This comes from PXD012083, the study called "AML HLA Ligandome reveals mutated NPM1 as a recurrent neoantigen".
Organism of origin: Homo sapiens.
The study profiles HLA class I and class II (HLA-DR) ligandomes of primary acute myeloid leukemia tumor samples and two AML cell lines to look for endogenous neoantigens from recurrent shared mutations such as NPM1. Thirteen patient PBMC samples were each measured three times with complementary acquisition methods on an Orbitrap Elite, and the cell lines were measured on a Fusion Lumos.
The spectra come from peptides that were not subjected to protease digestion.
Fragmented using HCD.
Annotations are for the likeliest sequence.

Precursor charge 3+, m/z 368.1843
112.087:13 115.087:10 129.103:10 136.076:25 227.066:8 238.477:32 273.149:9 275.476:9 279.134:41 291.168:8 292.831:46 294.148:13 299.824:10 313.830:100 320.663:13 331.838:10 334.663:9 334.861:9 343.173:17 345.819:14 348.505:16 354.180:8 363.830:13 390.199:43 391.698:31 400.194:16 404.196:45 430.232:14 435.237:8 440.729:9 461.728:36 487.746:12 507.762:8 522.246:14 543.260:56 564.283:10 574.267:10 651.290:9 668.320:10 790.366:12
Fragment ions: y2 279.13; y3 435.24; y4 564.28; y6(3+) 292.83; b2 227.07; b5 668.32; b5(2+) 334.66; y6-NH3(2+) 430.23; y7-NH3(2+) 487.75; b4-NH3 522.25; b5-NH3 651.29; b6-NH3(2+) 404.20; imm(R-NH3) 112.09; imm(Y) 136.08
Candidate: (pyro)-QDRRERPY
Estimated probability: 0.90
Calculated monoisotopic mass: 1101.5316 Da; Precursor error: -0.4 ppm; Bond coverage: 4 of 7; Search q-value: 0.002; Protein: RNA-binding protein FUS (FUS, P35637); Organism: Homo sapiens; Precursor neutral mass: 1101.531 Da; Stretches of unproven order: Q1-D2, P7-Y8